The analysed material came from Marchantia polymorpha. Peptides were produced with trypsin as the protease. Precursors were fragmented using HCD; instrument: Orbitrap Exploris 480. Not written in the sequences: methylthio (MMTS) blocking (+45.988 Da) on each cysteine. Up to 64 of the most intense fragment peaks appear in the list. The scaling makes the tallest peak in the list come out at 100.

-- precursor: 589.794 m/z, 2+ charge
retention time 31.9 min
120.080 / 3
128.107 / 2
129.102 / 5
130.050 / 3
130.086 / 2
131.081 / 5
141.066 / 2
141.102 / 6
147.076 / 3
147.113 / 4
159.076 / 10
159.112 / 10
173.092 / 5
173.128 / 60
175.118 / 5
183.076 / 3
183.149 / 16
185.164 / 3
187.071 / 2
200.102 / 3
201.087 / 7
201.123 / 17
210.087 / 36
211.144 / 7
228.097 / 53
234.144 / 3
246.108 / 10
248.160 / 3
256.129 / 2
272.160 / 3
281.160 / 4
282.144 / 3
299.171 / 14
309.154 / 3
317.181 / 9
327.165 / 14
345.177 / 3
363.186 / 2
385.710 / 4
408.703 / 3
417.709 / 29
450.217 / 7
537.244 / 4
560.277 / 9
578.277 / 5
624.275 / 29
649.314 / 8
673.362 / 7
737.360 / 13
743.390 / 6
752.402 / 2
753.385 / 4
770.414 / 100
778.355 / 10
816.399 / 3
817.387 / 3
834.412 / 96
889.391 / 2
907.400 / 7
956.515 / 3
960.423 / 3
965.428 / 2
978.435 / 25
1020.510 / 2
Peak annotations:
770.414 y7-CH4SO
834.412 y7
228.097 b3-H2O
624.275 y5
417.709 y7²⁺
327.165 b4-H2O
737.360 y6
246.108 b3
159.076 b2
560.277 y5-CH4SO
317.181 a4
450.217 y3
673.362 y6-CH4SO
175.118 y1
131.081 a2
537.244 y4
385.710 y7-CH4SO²⁺
817.387 y7-NH3
956.515 y9-CH4SO
408.703 y7-H2O²⁺
345.177 b4
816.399 y7-H2O
1020.510 y9
141.066 b2-H2O
Best candidate: ASSVPLSSM[Oxidation]QR, firm, 99%
PTMs: oxidation on M9 | Elemental formula: C47H83N15O18S | Calculated monoisotopic mass: 1177.5761 Da | Bonds covered: 8 of 10 | Precursor neutral mass: 1177.573 Da | Order not shown by the fragments: A1-S2, M9-Q10
Looks chimeric with: SIAEEAQSESK, charge 2, m/z 589.78; its peaks: y1 147.113, b2 201.123, y2 234.144, b3 272.160, y3 363.186, y5 578.277, y6 649.314, y7 778.355, y8 907.400, y9 978.435